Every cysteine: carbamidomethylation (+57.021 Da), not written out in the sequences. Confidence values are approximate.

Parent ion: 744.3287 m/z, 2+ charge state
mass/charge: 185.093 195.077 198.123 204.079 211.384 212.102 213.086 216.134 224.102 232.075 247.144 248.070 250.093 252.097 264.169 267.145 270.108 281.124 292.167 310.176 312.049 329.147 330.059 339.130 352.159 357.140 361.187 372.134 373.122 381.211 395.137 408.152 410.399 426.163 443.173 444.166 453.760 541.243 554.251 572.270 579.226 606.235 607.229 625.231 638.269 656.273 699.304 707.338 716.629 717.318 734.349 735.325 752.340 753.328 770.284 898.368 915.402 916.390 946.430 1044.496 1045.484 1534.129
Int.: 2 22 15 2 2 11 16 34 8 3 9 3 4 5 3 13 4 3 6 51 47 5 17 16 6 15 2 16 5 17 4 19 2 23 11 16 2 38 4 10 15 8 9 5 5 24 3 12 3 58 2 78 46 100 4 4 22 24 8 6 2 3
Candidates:
  ETGSSKYPN[Ammonia-loss]CAYK (prob. 65%)
Assigned peaks: 310.18 (y2) | 381.21 (y3) | 541.24 (y4) | 638.27 (y5) | 735.33 (y6) | 898.37 (y7) | 753.33 (b7) | 292.17 (y2-18) | 213.09 (b2-18) | 270.11 (b3-18) | 357.14 (b4-18) | 444.17 (b5-18) | 572.27 (b6-18) | 395.14 (int CAY)

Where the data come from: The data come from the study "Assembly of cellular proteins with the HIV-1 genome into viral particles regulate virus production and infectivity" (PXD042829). The sample under study is from Homo sapiens. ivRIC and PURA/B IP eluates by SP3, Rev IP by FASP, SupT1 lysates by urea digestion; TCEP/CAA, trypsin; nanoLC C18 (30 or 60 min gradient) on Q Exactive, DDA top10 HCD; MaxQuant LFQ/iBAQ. Experimental condition: strain: SupT1; material: virion RNA interactome capture eluate (oligo(dT) capture of purified viral particles). Peptides were produced with trypsin as the protease. These spectra were measured on Q Exactive. Processing: isotope clusters collapsed and converted to charge 1; other peaks left as measured.